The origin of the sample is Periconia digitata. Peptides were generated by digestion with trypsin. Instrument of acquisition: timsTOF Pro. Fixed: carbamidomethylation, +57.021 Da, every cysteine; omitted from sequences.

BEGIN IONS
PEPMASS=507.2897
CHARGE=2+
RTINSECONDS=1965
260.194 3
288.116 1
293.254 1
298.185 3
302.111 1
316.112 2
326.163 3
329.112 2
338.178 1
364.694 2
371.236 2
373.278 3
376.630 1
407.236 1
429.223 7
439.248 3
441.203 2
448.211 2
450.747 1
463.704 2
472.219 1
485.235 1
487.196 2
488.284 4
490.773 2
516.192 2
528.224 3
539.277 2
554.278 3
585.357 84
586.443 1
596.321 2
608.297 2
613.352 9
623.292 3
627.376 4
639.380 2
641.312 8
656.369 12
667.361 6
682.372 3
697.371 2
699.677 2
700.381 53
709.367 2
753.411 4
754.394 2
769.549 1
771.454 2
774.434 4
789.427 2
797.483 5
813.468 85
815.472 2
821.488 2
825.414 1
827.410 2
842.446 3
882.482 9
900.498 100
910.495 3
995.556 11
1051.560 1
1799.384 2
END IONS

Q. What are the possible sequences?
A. LSLDPDLLK (prob. 99%)

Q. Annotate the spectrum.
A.
y2	260.194
y3	373.278
y7^2	407.236
y8^2	450.747
y5	585.357
b6-18	623.292
b6	641.312
y6-18	682.372
y6	700.381
b7	754.394
y7	813.468
y8-18	882.482
y8	900.498

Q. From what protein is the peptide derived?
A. Mannose-1-phosphate guanyltransferase (PDIGIT_LOCUS8285, A0A9W4UFF3), residues 208 to 216.

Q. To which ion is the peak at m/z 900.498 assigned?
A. m/z 900.498: y8, the last 8 residues (SLDPDLLK), charge 1+.

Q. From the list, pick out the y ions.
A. y2, y3, y5, y6, y7 and y8.